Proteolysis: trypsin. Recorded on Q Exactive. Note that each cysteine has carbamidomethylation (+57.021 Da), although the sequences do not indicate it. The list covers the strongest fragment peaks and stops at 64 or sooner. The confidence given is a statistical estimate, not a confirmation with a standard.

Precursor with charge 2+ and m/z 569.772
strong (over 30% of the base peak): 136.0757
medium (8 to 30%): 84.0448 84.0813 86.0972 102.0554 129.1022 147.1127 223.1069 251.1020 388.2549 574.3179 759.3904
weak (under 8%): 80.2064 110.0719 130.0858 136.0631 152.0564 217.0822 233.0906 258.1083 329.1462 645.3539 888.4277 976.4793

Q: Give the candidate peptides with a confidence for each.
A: YSENAGEAAVK, 0.99

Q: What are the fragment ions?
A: 84.0448 is imm(E-H2O); 84.0813 is imm(K-NH3); 102.0554 is imm(E); 129.1022 is y1-H2O; 130.0858 is y1-NH3; 136.0757 is imm(Y); 147.1127 is y1; 217.0822 is int SE; 223.1069 is a2; 233.0906 is b2-H2O; 251.1020 is b2; 258.1083 is int AGE; 329.1462 is int AGEA; 388.2549 is y4; 574.3179 is y6; 645.3539 is y7; 759.3904 is y8